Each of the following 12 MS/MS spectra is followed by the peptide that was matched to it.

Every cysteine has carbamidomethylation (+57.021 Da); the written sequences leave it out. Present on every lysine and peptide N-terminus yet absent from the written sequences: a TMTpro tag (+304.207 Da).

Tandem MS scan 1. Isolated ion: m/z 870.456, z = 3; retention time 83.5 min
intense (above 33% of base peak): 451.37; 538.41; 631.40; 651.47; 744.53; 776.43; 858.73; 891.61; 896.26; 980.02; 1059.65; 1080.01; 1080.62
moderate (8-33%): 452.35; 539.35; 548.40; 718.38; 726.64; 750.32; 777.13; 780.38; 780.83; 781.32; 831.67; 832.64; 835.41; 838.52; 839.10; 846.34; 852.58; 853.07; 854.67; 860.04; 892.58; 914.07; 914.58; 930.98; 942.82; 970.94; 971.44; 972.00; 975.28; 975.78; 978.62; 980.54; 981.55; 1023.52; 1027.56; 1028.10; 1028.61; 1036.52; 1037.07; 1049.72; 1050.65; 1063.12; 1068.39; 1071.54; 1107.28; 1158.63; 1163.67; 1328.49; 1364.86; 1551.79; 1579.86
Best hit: GGLVLFSANSNSSCMELSK (confidence 99%)
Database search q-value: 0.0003; Organism: Homo sapiens
Ion assignments: 451.37 is y1+ | 452.35 is y1+ isotope | 538.41 is y2+ | 539.35 is y2+ isotope | 631.40 is b4+ | 651.47 is y3+ | 726.64 is b12++ | 744.53 is b5+ | 780.38 is y4+ | 780.83 is y11++ | 860.04 is y13++ | 891.61 is b6+ | 892.58 is b6+ isotope | 978.62 is b7+ | 980.02 is b16++ | 1027.56 is b17-H2O++ | 1036.52 is b17++ | 1049.72 is b8+ | 1050.65 is b8+ isotope | 1071.54 is y6+ | 1080.01 is b18++ | 1158.63 is y7+ | 1163.67 is b9+ | 1364.86 is b11+

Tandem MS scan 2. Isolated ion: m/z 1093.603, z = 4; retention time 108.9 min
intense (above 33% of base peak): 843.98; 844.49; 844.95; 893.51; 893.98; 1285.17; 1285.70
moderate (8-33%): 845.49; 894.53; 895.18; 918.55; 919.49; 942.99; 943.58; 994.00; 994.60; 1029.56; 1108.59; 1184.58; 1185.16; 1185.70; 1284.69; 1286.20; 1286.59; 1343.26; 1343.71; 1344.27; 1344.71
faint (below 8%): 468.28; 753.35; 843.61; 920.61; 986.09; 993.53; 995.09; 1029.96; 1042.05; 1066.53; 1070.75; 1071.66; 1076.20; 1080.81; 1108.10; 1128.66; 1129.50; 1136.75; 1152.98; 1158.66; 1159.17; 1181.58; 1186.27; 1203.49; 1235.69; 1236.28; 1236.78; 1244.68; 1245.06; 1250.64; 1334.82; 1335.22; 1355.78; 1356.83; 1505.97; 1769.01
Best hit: VGSAADIPINISETDLSLLTATVVPPSGREEPCLLK (confidence 90%)
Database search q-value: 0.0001; Organism: Homo sapiens
Ion assignments: 843.98 is y12++ | 893.98 is y13++ | 918.55 is b7+ | 919.49 is b7+ isotope | 942.99 is y14++ | 994.00 is y15++ | 994.60 is b17++ | 1029.56 is y16++ | 1042.05 is b18-H2O++ | 1128.66 is b9+ | 1184.58 is b21-H2O++ or y19-NH3++ | 1236.28 is y20++ | 1285.17 is b23-H2O++ | 1343.71 is b24++ | 1355.78 is b11+ | 1769.01 is y13-NH3+

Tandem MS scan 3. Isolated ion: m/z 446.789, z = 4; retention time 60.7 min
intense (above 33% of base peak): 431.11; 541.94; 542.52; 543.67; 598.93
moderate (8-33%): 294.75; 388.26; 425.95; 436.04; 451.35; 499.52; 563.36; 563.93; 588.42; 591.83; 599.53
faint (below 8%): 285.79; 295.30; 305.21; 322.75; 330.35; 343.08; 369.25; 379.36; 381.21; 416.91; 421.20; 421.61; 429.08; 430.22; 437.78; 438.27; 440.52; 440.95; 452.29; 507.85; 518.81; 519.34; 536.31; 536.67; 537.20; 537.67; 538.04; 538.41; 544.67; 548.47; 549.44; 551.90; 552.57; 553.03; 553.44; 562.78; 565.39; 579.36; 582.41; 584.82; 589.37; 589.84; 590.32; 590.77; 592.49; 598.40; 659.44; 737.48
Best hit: KIFQAHK (confidence 99%)
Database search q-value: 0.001; Organism: Homo sapiens
Ion assignments: 294.75 is y2++ | 425.95 is b2++ | 451.35 is y1+ | 452.29 is y1+ isotope | 499.52 is b3++ | 563.36 is b4++ | 588.42 is y2+ | 598.93 is b5++ | 659.44 is y3+ | 737.48 is b1+

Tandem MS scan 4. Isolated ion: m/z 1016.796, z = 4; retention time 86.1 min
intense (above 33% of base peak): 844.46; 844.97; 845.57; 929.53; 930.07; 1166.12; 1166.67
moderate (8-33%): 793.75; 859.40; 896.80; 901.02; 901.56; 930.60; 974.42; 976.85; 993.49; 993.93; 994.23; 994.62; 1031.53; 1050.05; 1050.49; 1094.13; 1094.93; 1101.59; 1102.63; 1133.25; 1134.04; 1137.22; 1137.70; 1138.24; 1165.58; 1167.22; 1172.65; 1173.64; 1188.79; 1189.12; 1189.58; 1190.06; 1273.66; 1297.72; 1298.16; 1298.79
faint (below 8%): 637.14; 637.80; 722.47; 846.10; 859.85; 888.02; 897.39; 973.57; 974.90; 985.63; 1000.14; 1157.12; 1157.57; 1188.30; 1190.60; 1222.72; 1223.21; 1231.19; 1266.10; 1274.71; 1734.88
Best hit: DIAQQLQATCTSLGSSIQGLPTNVKDQVQQAR (confidence 90%)
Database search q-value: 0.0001; Organism: Homo sapiens
Ion assignments: 844.46 is y7+ | 844.97 is y12++ | 901.02 is y13++ | 929.53 is y14++ | 973.57 is b6+ | 974.42 is b16-H2O++ | 993.49 is y15++ | 1050.49 is y16++ | 1101.59 is b7+ | 1137.22 is y18++ | 1166.12 is y19++ | 1172.65 is b8+ | 1173.64 is b8+ isotope | 1189.58 is b20++ | 1266.10 is y21++ | 1273.66 is b9+ | 1274.71 is b9+ isotope | 1734.88 is b13+

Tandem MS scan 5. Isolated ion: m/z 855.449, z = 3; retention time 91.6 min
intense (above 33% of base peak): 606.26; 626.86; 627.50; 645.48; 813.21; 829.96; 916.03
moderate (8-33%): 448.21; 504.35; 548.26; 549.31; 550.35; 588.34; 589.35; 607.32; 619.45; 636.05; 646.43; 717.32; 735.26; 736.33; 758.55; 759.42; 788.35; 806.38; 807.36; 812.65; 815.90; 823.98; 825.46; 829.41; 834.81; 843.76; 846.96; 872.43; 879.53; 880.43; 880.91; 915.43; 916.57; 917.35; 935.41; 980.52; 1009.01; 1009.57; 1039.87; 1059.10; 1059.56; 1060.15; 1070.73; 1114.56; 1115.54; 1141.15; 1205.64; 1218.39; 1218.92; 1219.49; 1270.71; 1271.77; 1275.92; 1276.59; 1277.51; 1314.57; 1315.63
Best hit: QLVPASGLTVMDLEAEGTCLR (confidence 99%)
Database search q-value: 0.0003
Ion assignments: 448.21 is y3+ | 549.31 is y4+ | 606.26 is y5+ | 607.32 is y5+ isotope | 626.86 is b10-H2O++ | 636.05 is b10++ | 645.48 is b3+ | 646.43 is b3+ isotope | 717.32 is y6-H2O+ | 735.26 is y6+ | 736.33 is y6+ isotope | 788.35 is y7-H2O+ | 806.38 is y7+ | 807.36 is y7+ isotope | 815.90 is b13++ | 880.43 is b14++ | 915.43 is b15++ | 935.41 is y8+ | 980.52 is b16++ | 1009.01 is b17++ | 1059.56 is b18++ | 1070.73 is b8+ | 1270.71 is b10+ | 1271.77 is b10+ isotope

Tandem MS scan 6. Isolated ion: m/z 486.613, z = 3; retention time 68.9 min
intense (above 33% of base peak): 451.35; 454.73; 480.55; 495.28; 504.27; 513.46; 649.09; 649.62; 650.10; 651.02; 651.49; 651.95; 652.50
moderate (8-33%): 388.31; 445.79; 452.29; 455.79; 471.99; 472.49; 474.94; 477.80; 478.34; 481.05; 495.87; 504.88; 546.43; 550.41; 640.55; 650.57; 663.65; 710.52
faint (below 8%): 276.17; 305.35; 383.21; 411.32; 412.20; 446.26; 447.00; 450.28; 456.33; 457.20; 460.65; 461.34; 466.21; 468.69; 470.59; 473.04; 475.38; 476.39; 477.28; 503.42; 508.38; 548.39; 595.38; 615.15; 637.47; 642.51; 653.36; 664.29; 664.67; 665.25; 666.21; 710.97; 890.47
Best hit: NMEQTVK (confidence 85%)
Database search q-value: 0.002
Ion assignments: 445.79 is b5-H2O++ or y5-H2O++ | 451.35 is y1+ | 452.29 is y1+ isotope | 454.73 is b5++ or y5++ | 480.55 is prec-H2O+++ | 495.28 is b6-H2O++ | 504.27 is b6++ | 550.41 is y2+ or b2+ | 651.49 is y3+

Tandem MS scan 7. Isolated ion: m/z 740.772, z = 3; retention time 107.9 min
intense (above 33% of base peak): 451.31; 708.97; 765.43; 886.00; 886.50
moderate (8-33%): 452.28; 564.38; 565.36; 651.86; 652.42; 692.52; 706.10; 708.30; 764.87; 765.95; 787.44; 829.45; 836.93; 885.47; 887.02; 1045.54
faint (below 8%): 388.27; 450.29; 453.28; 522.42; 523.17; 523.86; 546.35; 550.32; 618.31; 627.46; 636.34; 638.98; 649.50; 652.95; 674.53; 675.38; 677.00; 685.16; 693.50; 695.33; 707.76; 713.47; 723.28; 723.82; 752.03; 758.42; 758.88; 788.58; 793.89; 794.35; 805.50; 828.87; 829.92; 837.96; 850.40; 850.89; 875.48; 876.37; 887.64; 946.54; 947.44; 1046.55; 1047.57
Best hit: DQVDIAVQELLQLK (confidence 99%)
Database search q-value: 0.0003; Organism: Homo sapiens
Ion assignments: 451.31 is y1+ | 452.28 is y1+ isotope | 546.35 is y2-H2O+ | 564.38 is y2+ | 565.36 is y2+ isotope | 651.86 is b9++ | 692.52 is y3+ | 693.50 is y3+ isotope | 708.30 is b10++ | 765.43 is b11++ | 787.44 is y11++ or y4-H2O+ | 805.50 is y4+ | 829.45 is b12++ | 836.93 is y12++ | 875.48 is b5+ | 885.47 is b13++ | 946.54 is b6+ | 1045.54 is b7+ | 1046.55 is b7+ isotope

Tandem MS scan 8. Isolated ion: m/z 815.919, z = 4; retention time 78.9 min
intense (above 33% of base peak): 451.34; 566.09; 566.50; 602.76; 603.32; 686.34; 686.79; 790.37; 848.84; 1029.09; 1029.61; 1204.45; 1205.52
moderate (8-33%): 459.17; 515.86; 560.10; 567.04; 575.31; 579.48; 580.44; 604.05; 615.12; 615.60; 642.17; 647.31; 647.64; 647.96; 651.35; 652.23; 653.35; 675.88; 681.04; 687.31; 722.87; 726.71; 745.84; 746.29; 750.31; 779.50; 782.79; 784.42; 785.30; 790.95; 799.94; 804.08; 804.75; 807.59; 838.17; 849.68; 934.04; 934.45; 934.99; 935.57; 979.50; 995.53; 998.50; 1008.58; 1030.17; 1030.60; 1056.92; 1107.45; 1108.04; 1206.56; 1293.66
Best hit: TEVSLTLTNKFDVPGDENAEMDAR (confidence 90%)
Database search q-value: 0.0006; Organism: Homo sapiens
Ion assignments: 602.76 is y11++ | 848.84 is b10++ | 979.50 is b12++ | 1029.09 is b13++ | 1056.92 is y16++ | 1107.45 is y10+ | 1204.45 is y11+ | 1205.52 is y11+ isotope

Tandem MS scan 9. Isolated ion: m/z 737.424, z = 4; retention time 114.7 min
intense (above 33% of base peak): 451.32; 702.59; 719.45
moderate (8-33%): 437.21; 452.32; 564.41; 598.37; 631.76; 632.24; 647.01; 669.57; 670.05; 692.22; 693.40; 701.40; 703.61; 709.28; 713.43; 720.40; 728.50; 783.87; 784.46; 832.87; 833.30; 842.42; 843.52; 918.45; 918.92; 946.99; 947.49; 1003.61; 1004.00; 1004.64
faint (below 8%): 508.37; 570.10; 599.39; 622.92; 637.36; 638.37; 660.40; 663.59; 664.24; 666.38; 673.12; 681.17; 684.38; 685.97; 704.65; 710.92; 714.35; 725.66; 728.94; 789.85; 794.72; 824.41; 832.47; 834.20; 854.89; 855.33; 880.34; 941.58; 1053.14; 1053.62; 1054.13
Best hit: LKLEAELGNMQGLVEDFK (confidence 99%)
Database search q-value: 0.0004; Organism: Homo sapiens
Ion assignments: 451.32 is y1+ | 452.32 is y1+ isotope | 598.37 is y2+ | 599.39 is y2+ isotope | 647.01 is b6++ | 685.97 is y9++ | 713.43 is y3+ | 714.35 is y3+ isotope | 824.41 is y4-H2O+ | 842.42 is y4+ | 843.52 is y4+ isotope | 918.45 is b11++ | 941.58 is y5+ | 946.99 is b12++ | 1003.61 is b13++ | 1053.14 is b14++

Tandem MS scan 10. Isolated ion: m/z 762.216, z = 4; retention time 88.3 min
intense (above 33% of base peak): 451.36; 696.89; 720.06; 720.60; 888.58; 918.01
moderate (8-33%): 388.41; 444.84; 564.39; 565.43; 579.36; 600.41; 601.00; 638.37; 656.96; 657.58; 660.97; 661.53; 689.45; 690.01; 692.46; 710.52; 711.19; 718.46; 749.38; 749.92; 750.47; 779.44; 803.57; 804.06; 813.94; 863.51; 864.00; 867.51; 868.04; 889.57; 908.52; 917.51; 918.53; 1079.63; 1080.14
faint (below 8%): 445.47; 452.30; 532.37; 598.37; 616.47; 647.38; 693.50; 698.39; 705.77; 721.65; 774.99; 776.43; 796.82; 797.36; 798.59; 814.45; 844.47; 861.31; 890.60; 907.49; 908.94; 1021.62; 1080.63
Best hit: IGPILDTNALQGEVKPVLQK (confidence 99%)
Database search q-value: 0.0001; Organism: Homo sapiens
Ion assignments: 444.84 is y5++ | 451.36 is y1+ | 452.30 is y1+ isotope | 579.36 is y2+ | 600.41 is b9++ | 656.96 is b10++ | 660.97 is y6++ | 692.46 is y3+ | 693.50 is y3+ isotope | 710.52 is y7++ | 749.38 is b12++ | 774.99 is y8++ | 798.59 is b5+ | 803.57 is y9++ | 813.94 is b13++ | 863.51 is b14++ | 867.51 is y10++ | 888.58 is y5+ | 889.57 is y5+ isotope | 1079.63 is b15++

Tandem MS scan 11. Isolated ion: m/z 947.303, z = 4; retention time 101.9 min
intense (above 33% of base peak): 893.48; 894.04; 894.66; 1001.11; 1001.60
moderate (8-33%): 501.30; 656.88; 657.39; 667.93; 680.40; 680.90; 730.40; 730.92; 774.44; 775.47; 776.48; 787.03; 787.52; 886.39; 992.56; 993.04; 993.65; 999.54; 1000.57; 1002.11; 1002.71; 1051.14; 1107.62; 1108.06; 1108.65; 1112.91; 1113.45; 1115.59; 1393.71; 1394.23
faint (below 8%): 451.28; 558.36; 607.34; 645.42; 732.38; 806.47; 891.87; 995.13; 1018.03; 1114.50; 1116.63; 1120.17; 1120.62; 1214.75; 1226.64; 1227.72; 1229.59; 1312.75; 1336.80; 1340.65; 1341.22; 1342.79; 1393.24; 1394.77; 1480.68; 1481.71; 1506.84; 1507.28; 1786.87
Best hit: NLISPDLGVVFLNVPENLKNPEPNIK (confidence 90%)
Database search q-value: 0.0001; Organism: Homo sapiens
Ion assignments: 451.28 is y1+ | 501.30 is y6++ | 558.36 is y7++ | 645.42 is b3+ | 656.88 is b10++ | 730.40 is b11++ | 732.38 is b4+ | 774.44 is y8++ | 775.47 is y4+ | 787.03 is b12++ | 886.39 is y5-H2O+ | 893.48 is b14++ | 1001.11 is y12++ | 1001.60 is y6+ | 1108.06 is y14++ | 1115.59 is y7+ | 1116.63 is y7+ isotope | 1120.17 is b18++ | 1312.75 is b10+ | 1393.71 is b20++

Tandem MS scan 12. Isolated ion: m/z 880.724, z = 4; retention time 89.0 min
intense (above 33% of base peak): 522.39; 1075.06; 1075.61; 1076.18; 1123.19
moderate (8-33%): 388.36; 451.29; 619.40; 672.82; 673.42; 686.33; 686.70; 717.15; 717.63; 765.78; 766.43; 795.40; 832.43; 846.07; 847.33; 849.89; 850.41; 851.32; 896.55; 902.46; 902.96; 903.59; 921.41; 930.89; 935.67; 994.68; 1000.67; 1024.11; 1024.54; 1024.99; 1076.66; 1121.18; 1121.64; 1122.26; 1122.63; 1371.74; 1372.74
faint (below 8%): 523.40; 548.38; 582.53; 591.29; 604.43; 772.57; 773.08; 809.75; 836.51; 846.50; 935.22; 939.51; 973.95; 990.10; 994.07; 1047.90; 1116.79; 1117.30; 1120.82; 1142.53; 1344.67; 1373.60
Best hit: SPYTLDSLYWSVKPASSSFGSEAK (confidence 90%)
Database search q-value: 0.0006; Organism: Homo sapiens
Ion assignments: 451.29 is y1+ | 522.39 is y2+ | 523.40 is y2+ isotope | 686.33 is y11++ | 795.40 is y5+ | 847.33 is y18+++ | 849.89 is b12-H2O++ | 902.96 is y12++ | 1075.06 is b13++ | 1116.79 is y8+ | 1123.19 is b14++ | 1344.67 is b9+ | 1371.74 is y11+ | 1372.74 is y11+ isotope

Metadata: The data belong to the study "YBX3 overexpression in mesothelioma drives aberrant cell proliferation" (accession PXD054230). Species of origin: Homo sapiens. The study examines changes in RNA-binding proteins in malignant pleural mesothelioma using orthogonal organic phase separation (OOPS). Interfaces (RNA-bound proteins) and inputs (total proteome) of three patient-derived mesothelioma cell lines and healthy primary control cells grown under standard conditions were TMT-multiplexed and analysed, with each deposited result covering all cell lines. Sample conditions: material: cultured cells; mixed conditions: mesothelioma patient-derived cell lines 7T, 8T, 13T and healthy primary control cells. Cleavage enzyme: trypsin. Spectra from Orbitrap Fusion Lumos, fragmentation method CID. Fragment m/z values are accurate only to about 0.5.